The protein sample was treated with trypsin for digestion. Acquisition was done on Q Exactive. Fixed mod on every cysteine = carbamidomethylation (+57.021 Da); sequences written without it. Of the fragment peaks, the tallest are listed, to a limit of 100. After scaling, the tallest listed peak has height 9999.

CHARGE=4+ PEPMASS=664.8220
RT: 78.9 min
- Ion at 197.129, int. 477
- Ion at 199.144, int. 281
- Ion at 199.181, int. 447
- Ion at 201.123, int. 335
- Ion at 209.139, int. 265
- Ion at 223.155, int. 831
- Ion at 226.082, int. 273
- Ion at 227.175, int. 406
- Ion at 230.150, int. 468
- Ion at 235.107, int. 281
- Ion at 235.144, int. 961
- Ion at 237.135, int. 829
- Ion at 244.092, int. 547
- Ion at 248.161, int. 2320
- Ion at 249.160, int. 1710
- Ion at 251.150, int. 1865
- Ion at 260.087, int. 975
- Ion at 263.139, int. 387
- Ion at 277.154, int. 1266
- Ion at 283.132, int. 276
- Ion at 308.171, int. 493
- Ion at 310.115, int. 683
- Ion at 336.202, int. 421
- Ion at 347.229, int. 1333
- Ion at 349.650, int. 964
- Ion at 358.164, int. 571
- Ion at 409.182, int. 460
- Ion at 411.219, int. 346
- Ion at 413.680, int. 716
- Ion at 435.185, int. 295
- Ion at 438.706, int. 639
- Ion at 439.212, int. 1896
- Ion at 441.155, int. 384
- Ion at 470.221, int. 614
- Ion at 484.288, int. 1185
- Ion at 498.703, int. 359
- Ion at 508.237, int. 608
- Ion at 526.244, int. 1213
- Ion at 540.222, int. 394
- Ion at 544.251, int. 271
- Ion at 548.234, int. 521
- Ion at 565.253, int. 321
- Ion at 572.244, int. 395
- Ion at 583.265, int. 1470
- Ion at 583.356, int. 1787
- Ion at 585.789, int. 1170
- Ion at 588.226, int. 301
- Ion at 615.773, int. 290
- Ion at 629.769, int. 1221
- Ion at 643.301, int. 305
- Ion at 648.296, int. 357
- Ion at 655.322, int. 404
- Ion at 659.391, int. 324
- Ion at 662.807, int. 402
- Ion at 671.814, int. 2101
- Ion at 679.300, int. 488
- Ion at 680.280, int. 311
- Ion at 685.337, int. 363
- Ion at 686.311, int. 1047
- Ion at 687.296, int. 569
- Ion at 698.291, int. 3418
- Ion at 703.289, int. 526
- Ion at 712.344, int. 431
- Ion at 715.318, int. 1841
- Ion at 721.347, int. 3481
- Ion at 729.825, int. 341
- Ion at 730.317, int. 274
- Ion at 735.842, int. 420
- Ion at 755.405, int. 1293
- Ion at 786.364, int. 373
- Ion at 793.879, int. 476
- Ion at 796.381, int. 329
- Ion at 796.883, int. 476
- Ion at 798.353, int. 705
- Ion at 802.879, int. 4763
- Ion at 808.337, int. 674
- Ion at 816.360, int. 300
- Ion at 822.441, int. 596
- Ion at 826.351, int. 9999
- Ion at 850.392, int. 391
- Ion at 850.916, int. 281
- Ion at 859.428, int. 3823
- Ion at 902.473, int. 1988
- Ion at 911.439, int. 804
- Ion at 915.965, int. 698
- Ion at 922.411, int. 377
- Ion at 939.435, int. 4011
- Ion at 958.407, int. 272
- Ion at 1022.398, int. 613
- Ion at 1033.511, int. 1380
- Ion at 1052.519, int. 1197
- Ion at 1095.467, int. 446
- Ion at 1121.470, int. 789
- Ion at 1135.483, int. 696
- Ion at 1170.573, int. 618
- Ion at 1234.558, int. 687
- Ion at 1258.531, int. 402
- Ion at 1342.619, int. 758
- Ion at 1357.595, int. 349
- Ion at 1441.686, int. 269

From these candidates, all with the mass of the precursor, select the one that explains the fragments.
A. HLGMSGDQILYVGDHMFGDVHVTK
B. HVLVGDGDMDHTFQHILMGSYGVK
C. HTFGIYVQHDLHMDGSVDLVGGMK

HLGMSGDQILYVGDHMFGDVHVTK, labeled A. A count of matched b and y ions gives 29 for A, 2 for B and 0 for C.

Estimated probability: 0.99
Matched peaks:
int(IL-CO): 199.18
int(VT): 201.12
int(VH-CO): 209.14
a2: 223.16
int(IL): 227.18
y2-H2O: 230.15
int(YV-CO): 235.14
int(VH): 237.14
int(DQ): 244.09
y2: 248.16
int(LY-CO): 249.16
b2: 251.15
int(SGD): 260.09
int(YV): 263.14
int(LY): 277.15
b6-H2O++: 283.13
b3: 308.17
int(GDH): 310.12
int(VHV): 336.20
y3: 347.23
b7++: 349.65
int(VGDH): 409.18
a4: 411.22
b8++: 413.68
int(YVGD): 435.19
b4: 439.21
int(GDHM): 441.16
b9++: 470.22
y4: 484.29
b5-H2O: 508.24
b5: 526.24
b6-H2O: 565.25
b6: 583.27
y5: 583.36
y10++: 585.79
y11++: 643.30
y12-H2O++: 662.81
y12++: 671.81
b7-H2O: 680.28
b7: 698.29
y13-H2O++: 712.34
y13++: 721.35
y7: 755.41
y14-H2O++: 793.88
a8: 798.35
y14++: 802.88
b8-H2O: 808.34
b8: 826.35
y15-NH3++: 850.92
y15++: 859.43
y8: 902.47
a9: 911.44
y16++: 915.97
b9-NH3: 922.41
b9: 939.44
y9: 1033.51
b10: 1052.52
y10: 1170.57
y12: 1342.62
y13: 1441.69